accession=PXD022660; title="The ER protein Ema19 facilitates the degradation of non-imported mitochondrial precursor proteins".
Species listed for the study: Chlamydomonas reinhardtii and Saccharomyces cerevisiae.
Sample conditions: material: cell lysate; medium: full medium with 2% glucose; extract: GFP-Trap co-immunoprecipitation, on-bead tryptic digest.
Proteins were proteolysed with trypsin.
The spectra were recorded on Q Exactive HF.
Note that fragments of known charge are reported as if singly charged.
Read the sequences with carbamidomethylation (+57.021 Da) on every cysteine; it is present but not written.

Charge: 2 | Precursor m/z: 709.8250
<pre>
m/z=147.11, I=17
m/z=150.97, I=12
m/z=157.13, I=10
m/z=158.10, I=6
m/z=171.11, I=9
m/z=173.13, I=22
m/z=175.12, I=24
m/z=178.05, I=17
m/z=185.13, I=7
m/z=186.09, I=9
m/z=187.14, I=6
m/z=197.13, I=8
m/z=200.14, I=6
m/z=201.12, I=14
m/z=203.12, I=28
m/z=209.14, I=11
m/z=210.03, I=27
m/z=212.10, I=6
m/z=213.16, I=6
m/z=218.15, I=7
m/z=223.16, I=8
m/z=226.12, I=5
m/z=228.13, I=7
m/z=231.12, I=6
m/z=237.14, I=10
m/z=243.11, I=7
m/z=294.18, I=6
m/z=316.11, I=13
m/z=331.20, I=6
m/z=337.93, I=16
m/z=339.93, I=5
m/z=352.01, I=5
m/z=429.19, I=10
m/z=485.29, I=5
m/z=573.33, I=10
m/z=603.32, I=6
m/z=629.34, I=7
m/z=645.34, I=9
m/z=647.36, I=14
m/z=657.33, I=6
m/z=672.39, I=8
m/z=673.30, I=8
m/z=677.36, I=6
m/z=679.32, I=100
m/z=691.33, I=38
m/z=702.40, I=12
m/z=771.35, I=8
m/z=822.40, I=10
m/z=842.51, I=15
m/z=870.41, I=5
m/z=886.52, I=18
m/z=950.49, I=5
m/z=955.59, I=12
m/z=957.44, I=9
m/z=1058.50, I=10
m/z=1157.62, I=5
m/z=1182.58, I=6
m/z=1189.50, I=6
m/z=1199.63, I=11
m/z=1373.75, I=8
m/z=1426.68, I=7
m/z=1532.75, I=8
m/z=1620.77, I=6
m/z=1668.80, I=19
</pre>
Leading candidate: SLCTSVNEVICH [fairly high, 90%]
PTMs: only the fixed ones
Error: +1.7 ppm
Backbone bonds with an ion: 7 of 11
What each peak is:
<pre>
m/z=147.11, I=17 = n/a
m/z=150.97, I=12 = n/a
m/z=157.13, I=10 = n/a
m/z=158.10, I=6 = n/a
m/z=171.11, I=9 = n/a
m/z=173.13, I=22 = a2
m/z=175.12, I=24 = n/a
m/z=178.05, I=17 = n/a
m/z=185.13, I=7 = n/a
m/z=186.09, I=9 = n/a
m/z=187.14, I=6 = n/a
m/z=197.13, I=8 = n/a
m/z=200.14, I=6 = n/a
m/z=201.12, I=14 = b2
m/z=203.12, I=28 = n/a
m/z=209.14, I=11 = n/a
m/z=210.03, I=27 = n/a
m/z=212.10, I=6 = n/a
m/z=213.16, I=6 = n/a
m/z=218.15, I=7 = n/a
m/z=223.16, I=8 = n/a
m/z=226.12, I=5 = n/a
m/z=228.13, I=7 = n/a
m/z=231.12, I=6 = n/a
m/z=237.14, I=10 = n/a
m/z=243.11, I=7 = n/a
m/z=294.18, I=6 = n/a
m/z=316.11, I=13 = y2
m/z=331.20, I=6 = n/a
m/z=337.93, I=16 = n/a
m/z=339.93, I=5 = n/a
m/z=352.01, I=5 = n/a
m/z=429.19, I=10 = y3
m/z=485.29, I=5 = n/a
m/z=573.33, I=10 = n/a
m/z=603.32, I=6 = n/a
m/z=629.34, I=7 = n/a
m/z=645.34, I=9 = n/a
m/z=647.36, I=14 = n/a
m/z=657.33, I=6 = n/a
m/z=672.39, I=8 = n/a
m/z=673.30, I=8 = n/a
m/z=677.36, I=6 = n/a
m/z=679.32, I=100 = n/a
m/z=691.33, I=38 = n/a
m/z=702.40, I=12 = n/a
m/z=771.35, I=8 = y6
m/z=822.40, I=10 = n/a
m/z=842.51, I=15 = n/a
m/z=870.41, I=5 = y7
m/z=886.52, I=18 = n/a
m/z=950.49, I=5 = n/a
m/z=955.59, I=12 = n/a
m/z=957.44, I=9 = y8
m/z=1058.50, I=10 = y9
m/z=1157.62, I=5 = n/a
m/z=1182.58, I=6 = n/a
m/z=1189.50, I=6 = n/a
m/z=1199.63, I=11 = n/a
m/z=1373.75, I=8 = n/a
m/z=1426.68, I=7 = n/a
m/z=1532.75, I=8 = n/a
m/z=1620.77, I=6 = n/a
m/z=1668.80, I=19 = n/a
</pre>